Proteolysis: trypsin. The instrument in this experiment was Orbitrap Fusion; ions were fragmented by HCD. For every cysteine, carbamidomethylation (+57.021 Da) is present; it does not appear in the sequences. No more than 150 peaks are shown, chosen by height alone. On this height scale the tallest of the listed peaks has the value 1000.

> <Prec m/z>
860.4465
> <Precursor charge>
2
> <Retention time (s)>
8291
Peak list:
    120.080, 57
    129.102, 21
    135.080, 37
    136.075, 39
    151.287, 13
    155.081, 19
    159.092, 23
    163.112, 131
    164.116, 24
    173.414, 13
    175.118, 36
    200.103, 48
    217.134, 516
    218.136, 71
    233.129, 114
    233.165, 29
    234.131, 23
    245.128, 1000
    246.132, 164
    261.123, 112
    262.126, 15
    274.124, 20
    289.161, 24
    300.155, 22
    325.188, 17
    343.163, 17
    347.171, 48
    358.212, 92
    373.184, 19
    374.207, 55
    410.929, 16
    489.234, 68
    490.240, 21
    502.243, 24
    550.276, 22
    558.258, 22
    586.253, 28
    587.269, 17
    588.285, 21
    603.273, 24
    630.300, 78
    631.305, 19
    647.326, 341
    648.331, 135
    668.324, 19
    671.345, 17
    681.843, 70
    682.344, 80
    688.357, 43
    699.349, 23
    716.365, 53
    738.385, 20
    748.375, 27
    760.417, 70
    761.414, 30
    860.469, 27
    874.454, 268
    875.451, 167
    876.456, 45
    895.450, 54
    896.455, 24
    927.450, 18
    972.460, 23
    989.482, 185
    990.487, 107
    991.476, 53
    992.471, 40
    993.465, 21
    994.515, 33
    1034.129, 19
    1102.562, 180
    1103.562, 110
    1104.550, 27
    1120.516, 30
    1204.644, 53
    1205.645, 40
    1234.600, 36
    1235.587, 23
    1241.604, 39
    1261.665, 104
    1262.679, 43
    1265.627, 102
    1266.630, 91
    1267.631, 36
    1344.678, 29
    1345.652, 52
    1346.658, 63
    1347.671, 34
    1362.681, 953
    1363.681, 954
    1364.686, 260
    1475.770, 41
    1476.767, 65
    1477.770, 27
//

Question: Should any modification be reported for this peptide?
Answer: None.

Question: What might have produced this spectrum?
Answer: PFIPYLDNLPNFNR
Estimated confidence: high

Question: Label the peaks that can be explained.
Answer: b2 245.128 | y11 iso1 1363.681 | y11 1362.681 | a2 217.134 | y5 647.326 | y7 874.454 | y11 iso2 1364.686 | y8 989.482 | y9 1102.562 | y7 iso1 875.451 | b2 iso1 246.132 | y5 iso1 648.331 | PY-CO internal 233.129 | PY internal 261.123 | y9 iso1 1103.562 | y8 iso1 990.487 | y10 1265.627 | b3 358.212 | y10 iso1 1266.630 | y11^2 iso1 682.344 | y5-NH3 630.300 | a2 iso1 218.136 | y11^2 681.843 | y6 760.417 | PYLD internal 489.234 | y12 iso1 1476.767 | y11-NH3 iso1 1346.658 | imm F 120.080 | IPY internal 374.207 | PYLDNL internal 716.365 | y11-NH3 1345.652 | y7 iso2 876.456 | y12 1475.770 | imm Y 136.075 | y1 175.118 | y10 iso2 1267.631 | y11-NH3 iso2 1347.671 | y6 iso1 761.414 | y11-H2O 1344.678 | y12 iso2 1477.770 | PYLDN internal 603.273 | y2 289.161 | y8-NH3 972.460 | PY-CO internal iso1 234.131 | y4 550.276 | PYLD internal iso1 490.240 | y12^2 738.385 | y5-NH3 iso1 631.305 | NLP internal 325.188 | LDN internal 343.163 | PY internal iso1 262.126

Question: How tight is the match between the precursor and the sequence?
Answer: By calculation the m/z is 860.4463, which means an error of +0.2 ppm.